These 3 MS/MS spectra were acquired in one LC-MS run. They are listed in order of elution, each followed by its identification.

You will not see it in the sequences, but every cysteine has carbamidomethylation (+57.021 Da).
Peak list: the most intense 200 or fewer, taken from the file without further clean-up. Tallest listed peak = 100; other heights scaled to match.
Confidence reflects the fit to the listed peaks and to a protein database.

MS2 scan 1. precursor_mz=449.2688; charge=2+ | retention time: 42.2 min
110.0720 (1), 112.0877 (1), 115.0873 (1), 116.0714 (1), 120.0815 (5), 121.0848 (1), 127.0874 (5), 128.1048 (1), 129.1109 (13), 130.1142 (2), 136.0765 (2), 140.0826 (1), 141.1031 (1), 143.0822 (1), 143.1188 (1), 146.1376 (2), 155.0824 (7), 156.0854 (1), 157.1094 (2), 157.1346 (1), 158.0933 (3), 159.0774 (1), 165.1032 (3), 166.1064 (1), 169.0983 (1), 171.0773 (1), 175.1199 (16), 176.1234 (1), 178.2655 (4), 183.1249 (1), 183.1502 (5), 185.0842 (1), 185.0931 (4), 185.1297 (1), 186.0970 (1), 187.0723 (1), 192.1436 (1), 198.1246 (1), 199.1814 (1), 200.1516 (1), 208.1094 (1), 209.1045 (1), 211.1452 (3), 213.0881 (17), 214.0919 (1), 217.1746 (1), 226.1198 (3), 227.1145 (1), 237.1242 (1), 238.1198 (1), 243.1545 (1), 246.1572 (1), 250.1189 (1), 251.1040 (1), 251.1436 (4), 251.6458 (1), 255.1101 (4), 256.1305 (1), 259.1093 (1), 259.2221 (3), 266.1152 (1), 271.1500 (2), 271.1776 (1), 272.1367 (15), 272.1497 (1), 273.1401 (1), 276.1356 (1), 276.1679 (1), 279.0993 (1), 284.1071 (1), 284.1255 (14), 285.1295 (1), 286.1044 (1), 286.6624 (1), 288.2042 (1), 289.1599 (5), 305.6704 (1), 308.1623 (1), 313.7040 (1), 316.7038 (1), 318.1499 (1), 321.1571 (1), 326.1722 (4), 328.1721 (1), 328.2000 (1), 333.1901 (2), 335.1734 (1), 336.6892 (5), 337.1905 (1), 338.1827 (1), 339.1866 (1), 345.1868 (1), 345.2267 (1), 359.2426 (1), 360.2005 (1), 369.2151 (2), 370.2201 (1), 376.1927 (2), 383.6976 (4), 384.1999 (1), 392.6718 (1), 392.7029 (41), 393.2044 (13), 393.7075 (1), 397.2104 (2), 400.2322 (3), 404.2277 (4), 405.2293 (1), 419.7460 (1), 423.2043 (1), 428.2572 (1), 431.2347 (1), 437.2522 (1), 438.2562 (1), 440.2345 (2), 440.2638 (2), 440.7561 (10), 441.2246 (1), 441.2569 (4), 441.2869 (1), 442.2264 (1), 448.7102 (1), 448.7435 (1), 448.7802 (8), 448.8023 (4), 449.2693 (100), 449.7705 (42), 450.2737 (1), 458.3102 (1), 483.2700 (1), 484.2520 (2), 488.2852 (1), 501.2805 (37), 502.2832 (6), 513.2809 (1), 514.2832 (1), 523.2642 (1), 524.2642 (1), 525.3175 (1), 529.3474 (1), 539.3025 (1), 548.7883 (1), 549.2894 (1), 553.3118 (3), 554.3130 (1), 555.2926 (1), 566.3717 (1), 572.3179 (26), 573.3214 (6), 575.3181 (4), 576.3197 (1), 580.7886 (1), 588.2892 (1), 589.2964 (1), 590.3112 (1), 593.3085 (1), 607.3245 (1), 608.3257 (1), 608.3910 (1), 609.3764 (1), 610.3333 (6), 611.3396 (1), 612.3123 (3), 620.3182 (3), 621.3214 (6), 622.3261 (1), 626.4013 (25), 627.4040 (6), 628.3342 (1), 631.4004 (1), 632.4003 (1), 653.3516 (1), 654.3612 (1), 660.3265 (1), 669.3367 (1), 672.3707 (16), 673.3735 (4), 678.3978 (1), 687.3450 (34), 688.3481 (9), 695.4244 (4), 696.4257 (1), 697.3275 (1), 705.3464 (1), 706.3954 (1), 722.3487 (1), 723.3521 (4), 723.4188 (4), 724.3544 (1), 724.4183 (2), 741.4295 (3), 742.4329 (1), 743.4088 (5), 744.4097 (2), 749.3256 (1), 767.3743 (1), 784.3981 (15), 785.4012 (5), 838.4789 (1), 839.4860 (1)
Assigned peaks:
449.27	prec++
449.77	prec++ isotope
626.40	y6
175.12	y1
272.14	b2
284.13	int(DPA)
440.76	prec-NH3++
627.40	y6 isotope
610.33	b6
723.42	b7
695.42	a7
441.26	prec-NH3++ isotope
255.11	b2-NH3
158.09	y1-NH3
741.43	y7
553.31	b5
157.11	y1-H2O
440.26	prec-H2O++
724.42	b7 isotope
450.27	prec++ 2nd isotope
112.09	imm R-NH3
696.43	a7 isotope
611.34	b6 isotope
742.43	y7 isotope
285.13	int(DPA) isotope
313.70	y6++
176.12	y1 isotope
271.18	y2-NH3
554.31	b5 isotope
328.20	y3-NH3
529.35	y5
273.14	b2 isotope
525.32	a5
305.67	b6++
345.23	y3
593.31	b6-NH3
458.31	y4
288.20	y2
441.29	y4-NH3
609.38	y6-NH3
706.40	b7-NH3
423.20	b4-NH3
Proposed peptides:
* RDPALGLR 99%
Modifications: none
Organism: Rhizobium etli
Order not fixed by the main ion series: none
Probable second peptide in the scan: LPDAPAGTR [z=2] - b2 211.15, y2 276.17, b3 326.17, y3 333.19, b4 397.21, y4 404.23, y5 501.28, y6 572.32, b7 622.33, y7 687.35, y8 784.40

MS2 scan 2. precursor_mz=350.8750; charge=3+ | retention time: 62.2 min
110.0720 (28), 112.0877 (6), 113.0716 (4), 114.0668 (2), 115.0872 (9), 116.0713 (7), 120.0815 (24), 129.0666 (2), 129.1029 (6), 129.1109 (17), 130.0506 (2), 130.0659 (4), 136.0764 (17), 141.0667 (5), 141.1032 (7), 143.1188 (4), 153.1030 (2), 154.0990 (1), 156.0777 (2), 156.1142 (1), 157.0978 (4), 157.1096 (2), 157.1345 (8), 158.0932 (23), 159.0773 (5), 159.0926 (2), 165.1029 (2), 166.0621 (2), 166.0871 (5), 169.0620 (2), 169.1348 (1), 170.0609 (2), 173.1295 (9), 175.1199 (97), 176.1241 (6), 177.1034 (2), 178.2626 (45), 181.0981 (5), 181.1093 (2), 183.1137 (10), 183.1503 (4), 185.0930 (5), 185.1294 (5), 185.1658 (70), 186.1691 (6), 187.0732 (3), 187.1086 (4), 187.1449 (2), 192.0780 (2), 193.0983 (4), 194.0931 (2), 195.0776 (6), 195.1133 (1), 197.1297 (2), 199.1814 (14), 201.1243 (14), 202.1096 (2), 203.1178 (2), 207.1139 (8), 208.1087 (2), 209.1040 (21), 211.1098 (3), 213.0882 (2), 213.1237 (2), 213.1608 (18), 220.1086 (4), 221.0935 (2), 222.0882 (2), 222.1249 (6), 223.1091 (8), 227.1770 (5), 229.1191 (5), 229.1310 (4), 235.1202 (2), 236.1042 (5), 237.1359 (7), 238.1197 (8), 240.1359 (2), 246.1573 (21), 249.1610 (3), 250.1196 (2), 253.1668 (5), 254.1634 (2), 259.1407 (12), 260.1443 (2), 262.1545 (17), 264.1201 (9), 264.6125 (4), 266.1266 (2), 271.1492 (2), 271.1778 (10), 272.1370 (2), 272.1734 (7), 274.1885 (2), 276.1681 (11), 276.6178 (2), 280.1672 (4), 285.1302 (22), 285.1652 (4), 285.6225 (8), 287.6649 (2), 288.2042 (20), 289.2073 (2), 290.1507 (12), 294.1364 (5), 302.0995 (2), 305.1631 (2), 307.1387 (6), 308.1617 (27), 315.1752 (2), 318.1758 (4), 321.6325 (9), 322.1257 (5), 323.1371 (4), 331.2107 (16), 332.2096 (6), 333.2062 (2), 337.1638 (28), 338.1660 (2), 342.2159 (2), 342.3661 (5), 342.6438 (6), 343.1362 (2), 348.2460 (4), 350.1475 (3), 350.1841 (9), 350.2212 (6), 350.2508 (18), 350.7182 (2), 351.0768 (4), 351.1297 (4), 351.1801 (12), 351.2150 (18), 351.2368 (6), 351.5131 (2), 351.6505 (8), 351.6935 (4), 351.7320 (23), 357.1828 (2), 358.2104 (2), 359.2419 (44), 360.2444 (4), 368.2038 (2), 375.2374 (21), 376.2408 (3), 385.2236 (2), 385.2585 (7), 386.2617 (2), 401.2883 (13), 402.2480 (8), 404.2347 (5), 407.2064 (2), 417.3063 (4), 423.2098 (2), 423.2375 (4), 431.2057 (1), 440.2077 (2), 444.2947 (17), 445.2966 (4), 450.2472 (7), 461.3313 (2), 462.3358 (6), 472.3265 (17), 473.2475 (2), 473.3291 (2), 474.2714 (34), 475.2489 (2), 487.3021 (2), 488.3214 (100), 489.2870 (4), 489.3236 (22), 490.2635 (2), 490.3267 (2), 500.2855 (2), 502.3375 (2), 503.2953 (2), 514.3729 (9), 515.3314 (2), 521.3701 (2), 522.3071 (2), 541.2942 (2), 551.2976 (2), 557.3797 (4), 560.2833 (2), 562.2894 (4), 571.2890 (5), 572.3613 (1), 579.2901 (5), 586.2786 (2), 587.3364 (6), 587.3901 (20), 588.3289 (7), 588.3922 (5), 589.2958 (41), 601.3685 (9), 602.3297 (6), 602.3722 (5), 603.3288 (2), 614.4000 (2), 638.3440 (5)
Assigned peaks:
175.12	y1
359.24	y3
337.16	b3
110.07	imm H
158.09	y1-NH3
246.16	y2
209.10	b2
472.33	y4
290.15	b5++
601.37	y5
450.25	b4
176.12	y1 isotope
112.09	imm R-NH3
602.37	y5 isotope
579.29	b5
229.13	y2-NH3
360.24	y3 isotope
473.33	y4 isotope
342.22	y3-NH3
551.30	a5
338.17	b3 isotope
157.11	y1-H2O
181.11	a2
Proposed peptides:
* AHQLELLAR 99%
Modifications: none
Organism: Rhizobium etli
Order not fixed by the main ion series: A1-H2

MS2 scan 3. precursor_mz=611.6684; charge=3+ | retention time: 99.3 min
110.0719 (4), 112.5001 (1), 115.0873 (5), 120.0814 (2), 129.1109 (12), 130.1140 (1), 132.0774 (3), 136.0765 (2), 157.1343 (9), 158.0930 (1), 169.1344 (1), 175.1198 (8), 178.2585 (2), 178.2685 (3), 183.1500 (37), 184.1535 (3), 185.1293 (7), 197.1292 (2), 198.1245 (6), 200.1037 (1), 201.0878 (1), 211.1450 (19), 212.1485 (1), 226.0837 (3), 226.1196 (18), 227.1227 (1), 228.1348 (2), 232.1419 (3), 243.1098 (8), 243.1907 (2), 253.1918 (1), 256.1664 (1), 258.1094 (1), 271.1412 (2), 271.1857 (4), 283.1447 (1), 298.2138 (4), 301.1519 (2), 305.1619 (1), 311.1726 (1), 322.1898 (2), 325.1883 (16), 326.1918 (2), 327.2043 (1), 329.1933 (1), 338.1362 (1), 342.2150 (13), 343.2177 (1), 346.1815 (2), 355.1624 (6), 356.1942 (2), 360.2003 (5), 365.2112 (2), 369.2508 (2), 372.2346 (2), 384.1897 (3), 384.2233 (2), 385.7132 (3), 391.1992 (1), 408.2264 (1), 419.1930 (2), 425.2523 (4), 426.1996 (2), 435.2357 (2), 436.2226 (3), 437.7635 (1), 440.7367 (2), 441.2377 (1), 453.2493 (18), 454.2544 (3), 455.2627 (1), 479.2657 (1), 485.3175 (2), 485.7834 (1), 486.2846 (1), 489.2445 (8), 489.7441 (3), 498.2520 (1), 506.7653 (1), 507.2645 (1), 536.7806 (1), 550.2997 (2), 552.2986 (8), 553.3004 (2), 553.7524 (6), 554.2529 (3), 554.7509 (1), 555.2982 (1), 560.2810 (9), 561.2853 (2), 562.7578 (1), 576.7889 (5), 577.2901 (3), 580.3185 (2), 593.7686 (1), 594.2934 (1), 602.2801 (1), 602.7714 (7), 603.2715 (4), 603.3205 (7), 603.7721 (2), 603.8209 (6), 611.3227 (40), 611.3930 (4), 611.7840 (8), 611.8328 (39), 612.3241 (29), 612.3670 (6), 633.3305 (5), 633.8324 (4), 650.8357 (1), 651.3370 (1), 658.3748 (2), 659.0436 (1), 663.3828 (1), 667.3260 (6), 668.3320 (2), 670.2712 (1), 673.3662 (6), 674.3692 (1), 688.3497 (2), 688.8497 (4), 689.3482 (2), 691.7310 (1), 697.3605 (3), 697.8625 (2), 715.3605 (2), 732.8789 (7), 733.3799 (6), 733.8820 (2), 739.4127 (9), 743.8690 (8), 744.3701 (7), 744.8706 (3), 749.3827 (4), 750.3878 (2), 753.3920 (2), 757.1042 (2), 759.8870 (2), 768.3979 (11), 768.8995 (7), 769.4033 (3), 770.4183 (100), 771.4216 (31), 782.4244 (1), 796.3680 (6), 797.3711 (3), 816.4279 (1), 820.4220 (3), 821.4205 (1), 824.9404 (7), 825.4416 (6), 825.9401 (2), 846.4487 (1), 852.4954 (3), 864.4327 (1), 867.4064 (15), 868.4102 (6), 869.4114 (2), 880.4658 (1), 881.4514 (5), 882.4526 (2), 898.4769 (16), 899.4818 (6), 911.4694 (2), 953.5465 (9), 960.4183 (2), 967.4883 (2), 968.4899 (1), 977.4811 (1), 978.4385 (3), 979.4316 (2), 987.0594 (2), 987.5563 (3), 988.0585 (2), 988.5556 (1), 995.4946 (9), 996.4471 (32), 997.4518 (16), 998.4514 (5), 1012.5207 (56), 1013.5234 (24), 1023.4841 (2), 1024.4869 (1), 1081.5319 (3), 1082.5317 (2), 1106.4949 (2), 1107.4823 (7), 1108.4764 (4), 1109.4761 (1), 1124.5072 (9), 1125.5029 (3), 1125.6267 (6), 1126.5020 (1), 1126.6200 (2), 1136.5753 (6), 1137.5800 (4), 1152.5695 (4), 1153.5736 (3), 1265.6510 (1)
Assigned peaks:
768.40	y15++
157.13	a2
175.12	y1
768.90	y15++ isotope
185.13	b2
732.88	y14++
824.94	y16++
825.44	y16++ isotope
733.38	y14++ isotope
633.33	y12++
576.79	y11++
1152.57	y11
110.07	imm H
688.85	y13-NH3++
298.21	b3
749.38	y7
633.83	y12++ isotope
697.36	y13++
1081.53	y10
820.42	y8
577.29	y11++ isotope
769.40	y15++ 2nd isotope
1153.57	y11 isotope
689.35	y13-NH3++ isotope
697.86	y13++ isotope
120.08	imm F
967.49	y9
688.35	y13-H2O++
733.88	y14++ 2nd isotope
1082.53	y10 isotope
750.39	y7 isotope
550.30	y16+++
759.89	y15-NH3++
369.25	b4
825.94	y16++ 2nd isotope
816.43	y16-NH3++
158.09	y1-NH3
1265.65	y12
555.30	y5
968.49	y9 isotope
821.42	y8 isotope
Proposed peptides:
* AIIAAQIANFAHGHSGVR 90%
Modifications: none
Organism: Rhizobium etli
Order not fixed by the main ion series: A1-I2, H12-G13, H14-V17

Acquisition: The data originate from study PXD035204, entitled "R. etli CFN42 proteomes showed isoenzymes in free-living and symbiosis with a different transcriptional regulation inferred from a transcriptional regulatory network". The sample under study is from Rhizobium etli CFN 42. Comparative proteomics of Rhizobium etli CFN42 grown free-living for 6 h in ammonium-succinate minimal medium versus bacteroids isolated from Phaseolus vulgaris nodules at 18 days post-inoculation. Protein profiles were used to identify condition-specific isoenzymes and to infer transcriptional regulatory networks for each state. Recorded for this sample: strain: CFN42; material: bacteroids from root nodules; setting: symbiosis with Phaseolus vulgaris; time: 18 days post-inoculation. Cleaved with trypsin. Acquisition: HCD on LTQ.